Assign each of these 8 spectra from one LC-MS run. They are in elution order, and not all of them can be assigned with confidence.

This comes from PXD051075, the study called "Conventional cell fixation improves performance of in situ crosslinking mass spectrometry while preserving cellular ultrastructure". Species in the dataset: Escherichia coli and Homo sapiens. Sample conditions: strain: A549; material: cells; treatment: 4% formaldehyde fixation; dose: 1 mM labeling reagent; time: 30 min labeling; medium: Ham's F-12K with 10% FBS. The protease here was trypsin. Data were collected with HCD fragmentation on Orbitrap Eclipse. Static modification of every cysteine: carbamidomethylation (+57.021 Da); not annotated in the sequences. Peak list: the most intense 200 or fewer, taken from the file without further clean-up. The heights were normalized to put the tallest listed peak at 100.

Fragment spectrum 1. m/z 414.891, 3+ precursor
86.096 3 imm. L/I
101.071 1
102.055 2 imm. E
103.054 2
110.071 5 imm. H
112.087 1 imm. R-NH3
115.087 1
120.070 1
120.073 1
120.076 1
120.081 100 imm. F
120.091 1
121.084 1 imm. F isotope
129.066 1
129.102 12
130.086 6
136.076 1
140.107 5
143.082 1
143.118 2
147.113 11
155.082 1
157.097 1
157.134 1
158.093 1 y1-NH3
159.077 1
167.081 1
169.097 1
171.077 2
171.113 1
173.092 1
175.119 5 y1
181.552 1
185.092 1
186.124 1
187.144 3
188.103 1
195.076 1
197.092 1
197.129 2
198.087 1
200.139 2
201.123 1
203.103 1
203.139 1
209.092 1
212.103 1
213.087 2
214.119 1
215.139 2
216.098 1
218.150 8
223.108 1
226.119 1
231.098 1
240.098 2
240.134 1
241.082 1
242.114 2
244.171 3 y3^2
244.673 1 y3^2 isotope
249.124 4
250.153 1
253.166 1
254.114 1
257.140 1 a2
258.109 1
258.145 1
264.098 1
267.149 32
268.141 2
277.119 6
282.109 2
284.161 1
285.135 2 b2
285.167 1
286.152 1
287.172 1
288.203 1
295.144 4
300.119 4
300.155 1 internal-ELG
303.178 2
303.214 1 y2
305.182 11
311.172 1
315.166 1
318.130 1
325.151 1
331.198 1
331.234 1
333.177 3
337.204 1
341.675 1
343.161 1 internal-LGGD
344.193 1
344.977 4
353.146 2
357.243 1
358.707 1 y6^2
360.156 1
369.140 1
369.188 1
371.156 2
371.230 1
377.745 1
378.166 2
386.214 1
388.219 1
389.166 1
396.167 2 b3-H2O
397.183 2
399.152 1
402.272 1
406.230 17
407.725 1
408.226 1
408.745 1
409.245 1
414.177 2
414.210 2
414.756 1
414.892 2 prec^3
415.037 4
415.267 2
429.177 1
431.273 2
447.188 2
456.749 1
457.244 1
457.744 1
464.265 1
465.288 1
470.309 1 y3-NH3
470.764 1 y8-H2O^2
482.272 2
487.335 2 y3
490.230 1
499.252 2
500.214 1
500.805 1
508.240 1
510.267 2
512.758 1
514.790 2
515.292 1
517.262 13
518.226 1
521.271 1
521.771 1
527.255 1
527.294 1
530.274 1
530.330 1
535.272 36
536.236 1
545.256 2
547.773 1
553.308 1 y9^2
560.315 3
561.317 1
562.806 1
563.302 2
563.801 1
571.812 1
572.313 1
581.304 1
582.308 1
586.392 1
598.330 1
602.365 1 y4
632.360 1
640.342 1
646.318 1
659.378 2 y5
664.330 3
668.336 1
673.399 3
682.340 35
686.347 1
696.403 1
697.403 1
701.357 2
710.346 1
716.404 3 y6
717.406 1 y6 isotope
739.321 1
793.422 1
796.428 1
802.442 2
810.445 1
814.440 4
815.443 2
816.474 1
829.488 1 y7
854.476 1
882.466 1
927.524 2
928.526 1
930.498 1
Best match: HFELGGDK(+56.03)KR - favoured, 65%

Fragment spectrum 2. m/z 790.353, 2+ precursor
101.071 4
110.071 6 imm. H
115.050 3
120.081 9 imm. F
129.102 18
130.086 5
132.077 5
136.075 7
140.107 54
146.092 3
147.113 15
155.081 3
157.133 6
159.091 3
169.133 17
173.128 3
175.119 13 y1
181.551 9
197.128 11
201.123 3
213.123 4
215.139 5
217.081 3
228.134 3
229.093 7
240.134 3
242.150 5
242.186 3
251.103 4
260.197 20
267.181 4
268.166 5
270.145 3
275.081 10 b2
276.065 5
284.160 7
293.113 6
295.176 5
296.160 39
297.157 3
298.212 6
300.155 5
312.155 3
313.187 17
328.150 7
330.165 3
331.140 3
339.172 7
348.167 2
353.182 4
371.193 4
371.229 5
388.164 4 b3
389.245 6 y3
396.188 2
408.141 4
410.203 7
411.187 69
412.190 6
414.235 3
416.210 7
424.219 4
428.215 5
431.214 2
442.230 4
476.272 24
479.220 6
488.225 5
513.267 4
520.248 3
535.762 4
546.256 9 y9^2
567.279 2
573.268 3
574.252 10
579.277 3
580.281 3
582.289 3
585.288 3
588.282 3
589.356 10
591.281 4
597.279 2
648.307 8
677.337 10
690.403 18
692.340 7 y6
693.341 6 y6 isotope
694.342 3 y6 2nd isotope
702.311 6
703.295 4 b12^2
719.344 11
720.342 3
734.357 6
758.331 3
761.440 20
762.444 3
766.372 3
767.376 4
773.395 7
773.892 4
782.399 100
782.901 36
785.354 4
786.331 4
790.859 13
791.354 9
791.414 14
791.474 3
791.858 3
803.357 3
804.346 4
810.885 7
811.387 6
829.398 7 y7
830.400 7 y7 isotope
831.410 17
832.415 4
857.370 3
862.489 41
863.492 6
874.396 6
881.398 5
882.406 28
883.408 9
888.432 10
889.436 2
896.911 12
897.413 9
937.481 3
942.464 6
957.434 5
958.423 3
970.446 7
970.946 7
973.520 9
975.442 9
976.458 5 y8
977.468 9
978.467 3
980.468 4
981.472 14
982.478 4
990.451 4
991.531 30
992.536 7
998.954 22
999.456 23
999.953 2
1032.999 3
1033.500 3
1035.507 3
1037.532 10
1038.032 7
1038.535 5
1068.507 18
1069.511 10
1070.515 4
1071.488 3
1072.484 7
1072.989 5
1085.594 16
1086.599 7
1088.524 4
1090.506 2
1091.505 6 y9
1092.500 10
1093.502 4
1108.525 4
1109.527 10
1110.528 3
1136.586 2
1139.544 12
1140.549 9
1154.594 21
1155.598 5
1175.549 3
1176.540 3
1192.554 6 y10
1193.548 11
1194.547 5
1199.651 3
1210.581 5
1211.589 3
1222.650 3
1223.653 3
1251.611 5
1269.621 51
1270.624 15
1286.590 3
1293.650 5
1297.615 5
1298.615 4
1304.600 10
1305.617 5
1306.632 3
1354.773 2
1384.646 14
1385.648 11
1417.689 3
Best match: NCLTN(+0.98)FHGMDLTR - favoured, 75%

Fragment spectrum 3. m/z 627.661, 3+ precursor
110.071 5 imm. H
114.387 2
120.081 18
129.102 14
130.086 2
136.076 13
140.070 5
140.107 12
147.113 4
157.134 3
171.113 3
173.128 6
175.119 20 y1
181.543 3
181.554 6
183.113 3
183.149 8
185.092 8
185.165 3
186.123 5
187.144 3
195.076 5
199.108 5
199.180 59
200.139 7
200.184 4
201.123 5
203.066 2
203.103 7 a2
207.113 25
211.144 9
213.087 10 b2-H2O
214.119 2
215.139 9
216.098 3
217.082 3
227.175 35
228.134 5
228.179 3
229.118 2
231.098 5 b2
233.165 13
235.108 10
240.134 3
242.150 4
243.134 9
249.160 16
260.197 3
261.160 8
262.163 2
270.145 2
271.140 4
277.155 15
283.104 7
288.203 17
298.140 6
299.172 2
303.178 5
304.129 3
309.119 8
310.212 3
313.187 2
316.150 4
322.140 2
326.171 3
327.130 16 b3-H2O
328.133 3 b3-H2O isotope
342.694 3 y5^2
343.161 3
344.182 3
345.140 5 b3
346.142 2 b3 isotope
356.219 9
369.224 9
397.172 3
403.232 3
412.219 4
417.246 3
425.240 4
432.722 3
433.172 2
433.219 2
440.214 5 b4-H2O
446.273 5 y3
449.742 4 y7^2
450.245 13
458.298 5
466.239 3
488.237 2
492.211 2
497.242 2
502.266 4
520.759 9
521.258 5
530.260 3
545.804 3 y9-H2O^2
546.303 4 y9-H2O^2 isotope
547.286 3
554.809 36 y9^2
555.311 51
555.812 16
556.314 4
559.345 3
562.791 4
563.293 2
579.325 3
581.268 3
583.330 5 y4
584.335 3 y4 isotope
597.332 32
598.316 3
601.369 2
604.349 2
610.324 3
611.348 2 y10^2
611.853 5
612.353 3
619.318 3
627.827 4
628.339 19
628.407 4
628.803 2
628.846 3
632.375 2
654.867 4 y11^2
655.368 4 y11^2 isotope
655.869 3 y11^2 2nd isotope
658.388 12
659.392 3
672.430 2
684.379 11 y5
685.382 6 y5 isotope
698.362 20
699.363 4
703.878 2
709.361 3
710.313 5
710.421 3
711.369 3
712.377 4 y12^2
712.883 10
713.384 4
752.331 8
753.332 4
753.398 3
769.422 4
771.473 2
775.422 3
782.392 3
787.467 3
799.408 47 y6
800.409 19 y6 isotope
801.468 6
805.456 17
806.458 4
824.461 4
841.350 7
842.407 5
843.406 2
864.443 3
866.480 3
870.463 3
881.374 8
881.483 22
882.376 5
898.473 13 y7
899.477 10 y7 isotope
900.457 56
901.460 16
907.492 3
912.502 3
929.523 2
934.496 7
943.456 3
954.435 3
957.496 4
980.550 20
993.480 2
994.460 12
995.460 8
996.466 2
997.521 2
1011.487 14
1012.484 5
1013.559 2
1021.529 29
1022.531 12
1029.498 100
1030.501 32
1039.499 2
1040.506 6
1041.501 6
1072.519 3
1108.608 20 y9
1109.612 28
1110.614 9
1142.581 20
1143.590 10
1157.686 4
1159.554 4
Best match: ETNLDSLPLVDTHSK(+56.03)R - probable, 90%
PTMs: propionylation on K15
Taxon: Homo sapiens
Order not fixed by the main ion series: E1-T2, P8-L9, S14-K15

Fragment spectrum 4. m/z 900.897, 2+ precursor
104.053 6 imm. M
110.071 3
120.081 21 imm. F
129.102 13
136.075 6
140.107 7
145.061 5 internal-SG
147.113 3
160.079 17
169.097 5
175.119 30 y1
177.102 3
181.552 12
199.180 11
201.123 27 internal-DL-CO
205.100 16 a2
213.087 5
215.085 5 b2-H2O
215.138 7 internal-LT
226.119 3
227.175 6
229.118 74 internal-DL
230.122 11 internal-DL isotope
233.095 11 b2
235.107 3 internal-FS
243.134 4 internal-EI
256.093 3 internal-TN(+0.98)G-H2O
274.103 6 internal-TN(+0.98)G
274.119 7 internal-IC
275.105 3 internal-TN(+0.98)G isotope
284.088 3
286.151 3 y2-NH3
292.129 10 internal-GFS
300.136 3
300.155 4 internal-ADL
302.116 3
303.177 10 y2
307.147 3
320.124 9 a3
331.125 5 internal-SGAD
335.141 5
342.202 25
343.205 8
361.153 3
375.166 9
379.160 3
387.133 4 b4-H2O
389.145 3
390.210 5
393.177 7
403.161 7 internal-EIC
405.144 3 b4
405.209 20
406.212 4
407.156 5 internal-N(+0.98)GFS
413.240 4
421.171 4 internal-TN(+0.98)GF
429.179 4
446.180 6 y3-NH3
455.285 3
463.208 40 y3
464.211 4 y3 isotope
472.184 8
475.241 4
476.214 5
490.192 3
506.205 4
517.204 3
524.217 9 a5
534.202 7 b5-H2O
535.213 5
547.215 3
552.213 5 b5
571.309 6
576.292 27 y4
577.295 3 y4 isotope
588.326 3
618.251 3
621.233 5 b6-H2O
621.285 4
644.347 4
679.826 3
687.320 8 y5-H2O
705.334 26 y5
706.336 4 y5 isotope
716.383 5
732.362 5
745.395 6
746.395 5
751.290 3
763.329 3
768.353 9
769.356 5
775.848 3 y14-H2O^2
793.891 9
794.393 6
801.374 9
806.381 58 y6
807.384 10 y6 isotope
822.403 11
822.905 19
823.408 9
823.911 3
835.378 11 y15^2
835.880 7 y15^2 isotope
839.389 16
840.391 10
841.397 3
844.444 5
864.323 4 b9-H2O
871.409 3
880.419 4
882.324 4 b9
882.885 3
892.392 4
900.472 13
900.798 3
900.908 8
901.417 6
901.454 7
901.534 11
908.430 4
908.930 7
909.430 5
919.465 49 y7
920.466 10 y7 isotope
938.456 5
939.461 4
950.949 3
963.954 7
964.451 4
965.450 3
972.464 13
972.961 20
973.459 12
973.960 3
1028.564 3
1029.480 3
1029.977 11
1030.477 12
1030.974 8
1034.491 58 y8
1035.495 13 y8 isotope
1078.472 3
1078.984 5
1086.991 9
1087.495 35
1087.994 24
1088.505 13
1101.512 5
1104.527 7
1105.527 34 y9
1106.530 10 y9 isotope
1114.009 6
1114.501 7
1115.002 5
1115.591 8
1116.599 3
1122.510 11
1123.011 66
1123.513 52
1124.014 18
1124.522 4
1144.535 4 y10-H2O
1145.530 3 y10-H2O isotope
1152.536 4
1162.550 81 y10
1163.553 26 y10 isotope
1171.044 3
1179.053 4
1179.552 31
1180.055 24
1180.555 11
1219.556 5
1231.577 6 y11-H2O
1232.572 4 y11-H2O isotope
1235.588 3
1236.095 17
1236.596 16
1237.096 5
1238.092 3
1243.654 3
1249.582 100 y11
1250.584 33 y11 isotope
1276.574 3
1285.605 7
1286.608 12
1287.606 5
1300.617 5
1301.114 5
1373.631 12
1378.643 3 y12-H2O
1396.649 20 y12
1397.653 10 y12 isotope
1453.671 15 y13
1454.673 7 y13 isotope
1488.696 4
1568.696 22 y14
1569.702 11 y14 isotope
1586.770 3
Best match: MTN(+0.98)GFSGADLTEICQR - secure, 99%
PTMs: deamidation on N3
Taxon: Homo sapiens
Order not fixed by the main ion series: none

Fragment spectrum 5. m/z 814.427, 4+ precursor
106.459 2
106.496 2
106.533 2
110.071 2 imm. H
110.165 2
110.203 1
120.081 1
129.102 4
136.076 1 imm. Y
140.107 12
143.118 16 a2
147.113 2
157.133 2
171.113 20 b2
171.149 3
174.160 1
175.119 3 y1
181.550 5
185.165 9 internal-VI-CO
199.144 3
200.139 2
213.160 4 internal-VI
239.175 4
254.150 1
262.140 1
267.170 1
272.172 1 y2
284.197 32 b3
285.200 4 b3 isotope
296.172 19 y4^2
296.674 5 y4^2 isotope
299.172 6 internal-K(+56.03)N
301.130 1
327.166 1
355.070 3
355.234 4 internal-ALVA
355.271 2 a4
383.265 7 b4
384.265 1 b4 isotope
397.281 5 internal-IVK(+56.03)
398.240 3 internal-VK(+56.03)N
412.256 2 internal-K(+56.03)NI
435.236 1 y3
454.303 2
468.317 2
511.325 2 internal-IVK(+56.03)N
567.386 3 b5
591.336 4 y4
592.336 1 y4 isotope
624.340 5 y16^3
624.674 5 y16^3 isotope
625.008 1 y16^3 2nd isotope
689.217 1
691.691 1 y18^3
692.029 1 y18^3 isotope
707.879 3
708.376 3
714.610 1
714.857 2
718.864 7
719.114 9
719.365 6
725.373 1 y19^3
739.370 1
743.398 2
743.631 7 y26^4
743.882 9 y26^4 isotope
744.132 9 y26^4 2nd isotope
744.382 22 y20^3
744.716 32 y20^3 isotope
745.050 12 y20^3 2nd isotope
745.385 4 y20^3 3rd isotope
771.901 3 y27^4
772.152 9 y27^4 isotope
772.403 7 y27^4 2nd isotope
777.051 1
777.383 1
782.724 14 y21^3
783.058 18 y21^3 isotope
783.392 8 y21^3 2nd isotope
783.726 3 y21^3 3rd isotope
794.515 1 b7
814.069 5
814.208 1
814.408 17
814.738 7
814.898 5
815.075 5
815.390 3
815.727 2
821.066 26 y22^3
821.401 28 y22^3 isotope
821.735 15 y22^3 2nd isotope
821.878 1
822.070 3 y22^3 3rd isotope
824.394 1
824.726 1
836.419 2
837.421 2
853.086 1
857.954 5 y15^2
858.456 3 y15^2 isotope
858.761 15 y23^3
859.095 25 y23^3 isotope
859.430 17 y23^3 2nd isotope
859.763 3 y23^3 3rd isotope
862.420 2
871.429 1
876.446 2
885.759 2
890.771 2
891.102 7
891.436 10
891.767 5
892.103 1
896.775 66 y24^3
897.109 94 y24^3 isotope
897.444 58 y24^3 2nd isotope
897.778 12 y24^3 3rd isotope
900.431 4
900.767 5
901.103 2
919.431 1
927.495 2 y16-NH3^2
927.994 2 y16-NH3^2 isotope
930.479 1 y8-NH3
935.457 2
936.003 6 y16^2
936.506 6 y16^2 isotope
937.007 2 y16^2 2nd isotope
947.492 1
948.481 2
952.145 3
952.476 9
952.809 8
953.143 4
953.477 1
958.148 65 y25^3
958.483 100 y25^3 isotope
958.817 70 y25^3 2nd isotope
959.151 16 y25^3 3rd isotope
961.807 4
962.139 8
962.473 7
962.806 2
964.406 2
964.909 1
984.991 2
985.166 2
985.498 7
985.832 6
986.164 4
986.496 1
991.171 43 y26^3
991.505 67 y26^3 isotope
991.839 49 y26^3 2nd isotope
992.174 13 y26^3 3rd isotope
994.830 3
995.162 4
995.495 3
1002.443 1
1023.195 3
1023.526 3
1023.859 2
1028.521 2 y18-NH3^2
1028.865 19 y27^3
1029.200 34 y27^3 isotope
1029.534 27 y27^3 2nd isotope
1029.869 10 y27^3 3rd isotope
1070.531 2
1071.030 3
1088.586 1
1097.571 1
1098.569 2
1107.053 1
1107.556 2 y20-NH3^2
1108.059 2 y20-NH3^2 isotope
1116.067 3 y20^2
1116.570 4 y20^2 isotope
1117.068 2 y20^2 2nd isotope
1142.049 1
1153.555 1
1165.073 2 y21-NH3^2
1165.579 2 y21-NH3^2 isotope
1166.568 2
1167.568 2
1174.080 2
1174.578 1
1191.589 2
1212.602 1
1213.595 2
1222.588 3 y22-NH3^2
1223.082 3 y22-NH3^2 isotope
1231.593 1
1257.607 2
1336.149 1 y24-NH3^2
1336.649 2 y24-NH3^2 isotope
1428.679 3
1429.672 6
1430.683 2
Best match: AVIVK(+56.03)NIDDGTSDRPYSHALVAGIDRYPR - uncertain, 40%

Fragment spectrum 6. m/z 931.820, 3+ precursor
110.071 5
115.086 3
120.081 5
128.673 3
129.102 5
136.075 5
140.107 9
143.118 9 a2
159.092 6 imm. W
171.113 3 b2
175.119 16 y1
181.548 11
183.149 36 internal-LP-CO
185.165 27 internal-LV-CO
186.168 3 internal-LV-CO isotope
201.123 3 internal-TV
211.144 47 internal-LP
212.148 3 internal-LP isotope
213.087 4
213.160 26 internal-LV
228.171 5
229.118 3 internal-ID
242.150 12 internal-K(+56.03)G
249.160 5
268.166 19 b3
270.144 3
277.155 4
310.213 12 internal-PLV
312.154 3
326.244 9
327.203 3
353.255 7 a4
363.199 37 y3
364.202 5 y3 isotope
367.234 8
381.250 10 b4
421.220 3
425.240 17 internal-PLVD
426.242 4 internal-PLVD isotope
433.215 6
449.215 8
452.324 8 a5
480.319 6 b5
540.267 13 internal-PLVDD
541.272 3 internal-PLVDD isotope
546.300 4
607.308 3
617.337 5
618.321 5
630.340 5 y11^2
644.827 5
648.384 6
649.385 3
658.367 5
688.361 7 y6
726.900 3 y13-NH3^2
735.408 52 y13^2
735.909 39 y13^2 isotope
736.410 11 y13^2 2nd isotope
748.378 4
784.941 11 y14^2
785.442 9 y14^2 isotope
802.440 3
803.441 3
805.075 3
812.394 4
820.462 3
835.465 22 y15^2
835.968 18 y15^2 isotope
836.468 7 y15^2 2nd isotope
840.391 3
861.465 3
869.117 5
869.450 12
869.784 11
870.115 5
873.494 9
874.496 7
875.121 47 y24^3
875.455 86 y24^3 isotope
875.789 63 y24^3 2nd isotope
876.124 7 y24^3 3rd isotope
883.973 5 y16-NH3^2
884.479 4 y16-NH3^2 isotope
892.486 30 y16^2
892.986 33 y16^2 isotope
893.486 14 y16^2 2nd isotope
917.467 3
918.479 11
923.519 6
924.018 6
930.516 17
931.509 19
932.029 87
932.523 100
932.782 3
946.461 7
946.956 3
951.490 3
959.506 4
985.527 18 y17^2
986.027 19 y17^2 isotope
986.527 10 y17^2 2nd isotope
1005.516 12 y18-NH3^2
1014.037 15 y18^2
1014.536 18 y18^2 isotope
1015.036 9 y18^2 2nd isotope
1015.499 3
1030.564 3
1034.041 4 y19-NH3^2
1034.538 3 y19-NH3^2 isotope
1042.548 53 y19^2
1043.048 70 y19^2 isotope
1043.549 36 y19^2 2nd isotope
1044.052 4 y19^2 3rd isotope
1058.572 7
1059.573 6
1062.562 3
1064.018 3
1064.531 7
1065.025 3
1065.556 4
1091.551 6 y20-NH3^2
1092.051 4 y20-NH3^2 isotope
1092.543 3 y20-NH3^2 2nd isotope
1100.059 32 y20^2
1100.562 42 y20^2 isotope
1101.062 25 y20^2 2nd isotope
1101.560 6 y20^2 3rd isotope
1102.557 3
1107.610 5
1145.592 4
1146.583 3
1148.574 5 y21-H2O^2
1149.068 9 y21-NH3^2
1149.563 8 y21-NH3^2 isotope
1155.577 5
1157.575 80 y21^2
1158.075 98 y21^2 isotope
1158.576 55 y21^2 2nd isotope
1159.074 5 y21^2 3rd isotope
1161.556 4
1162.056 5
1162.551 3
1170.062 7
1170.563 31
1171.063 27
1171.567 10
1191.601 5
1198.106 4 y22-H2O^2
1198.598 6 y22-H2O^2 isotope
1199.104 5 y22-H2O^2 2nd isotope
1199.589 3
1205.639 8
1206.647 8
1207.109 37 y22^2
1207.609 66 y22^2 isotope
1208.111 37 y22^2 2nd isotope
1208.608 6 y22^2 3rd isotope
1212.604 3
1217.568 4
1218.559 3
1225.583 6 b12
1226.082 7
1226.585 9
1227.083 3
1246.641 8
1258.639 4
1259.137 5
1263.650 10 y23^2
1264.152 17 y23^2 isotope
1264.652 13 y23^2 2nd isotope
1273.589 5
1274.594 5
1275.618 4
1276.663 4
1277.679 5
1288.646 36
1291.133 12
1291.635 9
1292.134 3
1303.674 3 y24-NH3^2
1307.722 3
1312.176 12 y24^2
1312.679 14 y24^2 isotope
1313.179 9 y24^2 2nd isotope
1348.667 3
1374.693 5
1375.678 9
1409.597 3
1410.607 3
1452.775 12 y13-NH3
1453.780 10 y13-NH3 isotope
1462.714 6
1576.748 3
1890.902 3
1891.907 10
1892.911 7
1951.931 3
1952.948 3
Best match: GLPLVDDGGWNTVPISK(+56.03)GSRPIDTSR - favoured, 80%

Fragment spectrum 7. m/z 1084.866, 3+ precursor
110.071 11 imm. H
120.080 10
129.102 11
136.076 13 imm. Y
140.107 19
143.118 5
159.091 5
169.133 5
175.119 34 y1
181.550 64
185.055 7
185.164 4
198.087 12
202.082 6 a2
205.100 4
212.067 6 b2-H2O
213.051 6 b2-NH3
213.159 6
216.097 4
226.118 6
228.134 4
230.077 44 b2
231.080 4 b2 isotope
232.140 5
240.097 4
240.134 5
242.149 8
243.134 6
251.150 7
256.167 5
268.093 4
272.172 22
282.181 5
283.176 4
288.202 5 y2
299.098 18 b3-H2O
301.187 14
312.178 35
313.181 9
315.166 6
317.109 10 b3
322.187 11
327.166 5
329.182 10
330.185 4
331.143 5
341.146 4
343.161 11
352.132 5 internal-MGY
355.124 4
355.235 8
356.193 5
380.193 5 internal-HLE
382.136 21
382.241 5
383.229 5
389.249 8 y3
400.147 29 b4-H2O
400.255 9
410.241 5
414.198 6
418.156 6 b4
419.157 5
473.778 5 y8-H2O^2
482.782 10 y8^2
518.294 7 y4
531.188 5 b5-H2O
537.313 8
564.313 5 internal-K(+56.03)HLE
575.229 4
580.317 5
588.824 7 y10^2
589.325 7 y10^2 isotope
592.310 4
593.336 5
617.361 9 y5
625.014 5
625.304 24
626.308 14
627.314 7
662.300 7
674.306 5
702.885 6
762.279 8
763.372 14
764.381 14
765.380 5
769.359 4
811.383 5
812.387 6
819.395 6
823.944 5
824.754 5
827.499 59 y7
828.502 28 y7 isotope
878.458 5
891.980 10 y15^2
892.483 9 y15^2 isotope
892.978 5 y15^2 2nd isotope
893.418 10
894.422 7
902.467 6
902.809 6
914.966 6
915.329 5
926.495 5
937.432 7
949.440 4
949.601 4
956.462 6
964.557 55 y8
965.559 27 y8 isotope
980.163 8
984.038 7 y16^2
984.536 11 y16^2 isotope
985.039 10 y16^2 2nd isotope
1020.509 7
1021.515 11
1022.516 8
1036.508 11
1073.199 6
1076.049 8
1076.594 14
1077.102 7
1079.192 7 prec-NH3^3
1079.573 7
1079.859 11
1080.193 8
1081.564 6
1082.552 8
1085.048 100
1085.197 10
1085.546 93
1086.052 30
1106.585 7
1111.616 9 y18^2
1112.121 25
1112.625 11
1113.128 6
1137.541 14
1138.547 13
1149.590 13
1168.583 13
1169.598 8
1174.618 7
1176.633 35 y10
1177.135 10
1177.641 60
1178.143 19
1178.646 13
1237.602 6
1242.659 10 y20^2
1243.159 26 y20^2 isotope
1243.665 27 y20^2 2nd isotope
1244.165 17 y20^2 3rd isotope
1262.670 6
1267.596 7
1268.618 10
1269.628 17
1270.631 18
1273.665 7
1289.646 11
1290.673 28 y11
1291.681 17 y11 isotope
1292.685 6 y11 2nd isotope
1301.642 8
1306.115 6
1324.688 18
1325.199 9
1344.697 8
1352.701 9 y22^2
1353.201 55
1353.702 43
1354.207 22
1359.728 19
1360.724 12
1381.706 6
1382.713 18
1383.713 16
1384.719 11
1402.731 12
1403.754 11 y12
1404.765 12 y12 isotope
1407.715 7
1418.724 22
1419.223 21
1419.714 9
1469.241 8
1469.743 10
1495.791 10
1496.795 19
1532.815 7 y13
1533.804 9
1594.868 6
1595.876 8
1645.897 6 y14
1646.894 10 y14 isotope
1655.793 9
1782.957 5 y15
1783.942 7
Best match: DNSTMGYMMAK(+56.03)K(+56.03)HLEINPDHPIVETLR - probable, 90%
PTMs: propionylation on K11 and propionylation on K12
Taxon: Homo sapiens
Order not fixed by the main ion series: D1-N2, G6-Y7, A10-K11, P18-D19, P21-I22

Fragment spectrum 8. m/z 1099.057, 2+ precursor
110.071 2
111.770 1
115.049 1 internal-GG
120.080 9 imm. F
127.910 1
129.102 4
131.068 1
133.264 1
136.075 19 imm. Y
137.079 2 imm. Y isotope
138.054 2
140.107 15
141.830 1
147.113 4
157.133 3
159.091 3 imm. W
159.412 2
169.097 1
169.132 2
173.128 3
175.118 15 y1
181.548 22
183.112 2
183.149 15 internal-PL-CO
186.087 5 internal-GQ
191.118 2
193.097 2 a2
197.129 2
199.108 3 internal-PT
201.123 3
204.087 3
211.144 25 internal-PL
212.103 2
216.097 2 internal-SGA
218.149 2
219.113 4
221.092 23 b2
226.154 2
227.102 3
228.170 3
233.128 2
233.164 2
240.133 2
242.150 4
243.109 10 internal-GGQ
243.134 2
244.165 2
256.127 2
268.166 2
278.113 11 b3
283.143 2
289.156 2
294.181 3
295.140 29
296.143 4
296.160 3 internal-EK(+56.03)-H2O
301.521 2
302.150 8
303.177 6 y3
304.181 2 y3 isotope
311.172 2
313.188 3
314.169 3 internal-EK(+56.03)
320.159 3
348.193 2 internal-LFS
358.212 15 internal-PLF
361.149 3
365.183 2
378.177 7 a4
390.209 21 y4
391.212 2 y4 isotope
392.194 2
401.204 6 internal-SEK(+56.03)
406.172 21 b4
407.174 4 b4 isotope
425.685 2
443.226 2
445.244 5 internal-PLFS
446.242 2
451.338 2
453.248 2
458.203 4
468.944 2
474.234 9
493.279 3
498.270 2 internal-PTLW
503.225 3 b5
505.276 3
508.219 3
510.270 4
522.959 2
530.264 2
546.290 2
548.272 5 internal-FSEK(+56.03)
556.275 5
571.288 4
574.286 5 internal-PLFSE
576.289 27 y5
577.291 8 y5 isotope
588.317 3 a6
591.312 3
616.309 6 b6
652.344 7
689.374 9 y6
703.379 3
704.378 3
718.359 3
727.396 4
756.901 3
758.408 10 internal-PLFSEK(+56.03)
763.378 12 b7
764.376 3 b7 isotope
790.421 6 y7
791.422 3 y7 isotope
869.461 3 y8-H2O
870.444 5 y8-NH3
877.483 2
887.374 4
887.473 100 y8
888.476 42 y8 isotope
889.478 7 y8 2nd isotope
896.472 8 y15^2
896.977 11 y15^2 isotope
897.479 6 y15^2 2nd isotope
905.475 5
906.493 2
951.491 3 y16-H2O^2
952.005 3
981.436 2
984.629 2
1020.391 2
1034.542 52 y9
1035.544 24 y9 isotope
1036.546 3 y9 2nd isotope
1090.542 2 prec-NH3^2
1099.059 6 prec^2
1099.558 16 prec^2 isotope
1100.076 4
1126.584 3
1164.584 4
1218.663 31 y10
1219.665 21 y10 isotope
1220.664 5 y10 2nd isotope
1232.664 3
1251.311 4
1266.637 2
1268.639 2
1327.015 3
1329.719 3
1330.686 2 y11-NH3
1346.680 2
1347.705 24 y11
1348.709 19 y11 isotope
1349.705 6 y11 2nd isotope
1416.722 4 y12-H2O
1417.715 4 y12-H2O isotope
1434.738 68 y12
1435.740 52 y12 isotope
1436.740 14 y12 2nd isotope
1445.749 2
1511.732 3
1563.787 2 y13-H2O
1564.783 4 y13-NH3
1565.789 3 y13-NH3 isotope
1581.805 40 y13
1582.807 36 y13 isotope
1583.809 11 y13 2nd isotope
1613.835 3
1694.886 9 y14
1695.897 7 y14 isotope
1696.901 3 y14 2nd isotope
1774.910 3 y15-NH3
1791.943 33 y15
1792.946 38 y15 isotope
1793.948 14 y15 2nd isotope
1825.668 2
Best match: YGGQPLFSEK(+56.03)FPTLWSGAR - probable, 90%
PTMs: propionylation on K10
Taxon: Homo sapiens
Order not fixed by the main ion series: Y1-G2, G17-A18